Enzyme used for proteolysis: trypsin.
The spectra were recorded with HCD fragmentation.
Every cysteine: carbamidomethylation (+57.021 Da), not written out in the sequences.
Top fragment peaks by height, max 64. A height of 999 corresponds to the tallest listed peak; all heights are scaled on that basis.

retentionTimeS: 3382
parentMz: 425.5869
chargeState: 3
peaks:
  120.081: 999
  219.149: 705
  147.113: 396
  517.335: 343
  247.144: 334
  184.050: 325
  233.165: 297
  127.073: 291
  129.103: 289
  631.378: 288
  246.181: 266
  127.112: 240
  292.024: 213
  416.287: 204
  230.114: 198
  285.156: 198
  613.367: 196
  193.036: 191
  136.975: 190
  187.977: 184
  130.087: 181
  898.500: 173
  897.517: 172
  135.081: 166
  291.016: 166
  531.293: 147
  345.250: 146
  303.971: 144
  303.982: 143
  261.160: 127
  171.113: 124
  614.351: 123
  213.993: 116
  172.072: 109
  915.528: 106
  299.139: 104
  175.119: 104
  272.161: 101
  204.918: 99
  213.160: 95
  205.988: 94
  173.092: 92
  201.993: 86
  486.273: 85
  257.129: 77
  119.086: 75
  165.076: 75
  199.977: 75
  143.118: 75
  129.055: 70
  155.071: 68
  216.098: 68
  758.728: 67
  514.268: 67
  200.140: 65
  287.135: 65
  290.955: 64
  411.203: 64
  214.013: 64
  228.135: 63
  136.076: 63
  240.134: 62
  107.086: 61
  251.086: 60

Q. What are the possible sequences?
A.
1. VFIGNLNTAVVK [secure, 99%]

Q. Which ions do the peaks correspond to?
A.
y(1)	147.113
y(2)	246.181
y(3)	345.250
y(4)	416.287
y(5)	517.335
y(6)	631.378
y(9)	915.528
b(2)	247.144
b(5)	531.293
y(1)-H2O	129.103
y(1)-NH3	130.087
y(6)-H2O	613.367
y(6)-NH3	614.351
y(9)-H2O	897.517
y(9)-NH3	898.500
b(5)-NH3	514.268
a(2)	219.149
int(IG-CO)	143.118
int(IG)	171.113
int(GN)	172.072
int(TA)	173.092
int(NL-CO)	200.140
int(NT)	216.098
int(NL)	228.135
int(FI-CO)	233.165
int(FI)	261.160
int(TAV)	272.161
int(IGN)	285.156
int(NTA)	287.135
F immonium	120.081

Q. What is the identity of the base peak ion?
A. The signal at m/z 120.081 is annotated F immonium: the immonium ion of phenylalanine.

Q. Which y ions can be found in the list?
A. y1, y2, y3, y4, y5, y6 and y9.

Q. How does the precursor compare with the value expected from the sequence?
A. theoretical_mz=425.5871; error=-0.4 ppm.

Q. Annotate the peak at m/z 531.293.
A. Peak at m/z 531.293, assigned b(5): the first 5 residues (VFIGN), charge 1+.